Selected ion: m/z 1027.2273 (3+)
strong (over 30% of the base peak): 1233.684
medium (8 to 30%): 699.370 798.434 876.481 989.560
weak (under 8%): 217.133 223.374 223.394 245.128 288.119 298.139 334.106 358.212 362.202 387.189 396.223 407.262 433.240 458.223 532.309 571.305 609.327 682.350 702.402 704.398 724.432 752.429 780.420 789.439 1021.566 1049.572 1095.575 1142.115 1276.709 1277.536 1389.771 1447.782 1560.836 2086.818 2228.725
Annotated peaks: y(3) +NTK (362.202), y(4) +A (433.240), y(5) +V (532.309), y(7) +GI (702.402), y(8) +S (789.439), y(9) +S (876.481), y(10) +L (989.560), y(12) +PF (1233.684), y(14) +GV (1389.771), y(16) +NG (1560.836), b(4) (387.189), b(5) +A (458.223), b(6) +L (571.305), b(7) +Q (699.370), b(8) +V (798.434), b(11) +PAE (1095.575), b(7)-NH3 (682.350), b(8)-H2O (780.420), parent-NH3^3 (1021.566), internal-PF-CO (217.133), internal-PF (245.128), internal-SEA (288.119), internal-PAE (298.139), internal-PFL (358.212), internal-QVPA (396.223), internal-PAEPLT (609.327)
First choice: AVSEALQVPAEPLTINGGVPFLSSGIVANTK
Chance of being right: 0.99
Not ruled out: n/a
Precursor mass error: -0.0 ppm | Intensity explained: 87% | Cleavages seen: 16 of 30 | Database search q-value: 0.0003 | Organism: Nitrososphaera viennensis | Neutral mass: 3078.660 Da

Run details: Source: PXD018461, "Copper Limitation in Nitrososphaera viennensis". The material is from Nitrososphaera viennensis EN76. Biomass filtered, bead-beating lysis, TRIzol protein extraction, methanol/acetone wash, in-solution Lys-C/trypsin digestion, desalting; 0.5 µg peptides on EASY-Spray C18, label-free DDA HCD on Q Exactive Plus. Sample conditions: strain: EN76; material: cells; treatment: copper limitation (TETA chelator); time: 13 days; extract: TRIzol protein extract. Enzyme used for proteolysis: trypsin. Acquisition instrument: Q Exactive Plus. These are deconvoluted peaks, so an ion of higher charge, the precursor included, can appear at its 1+ m/z.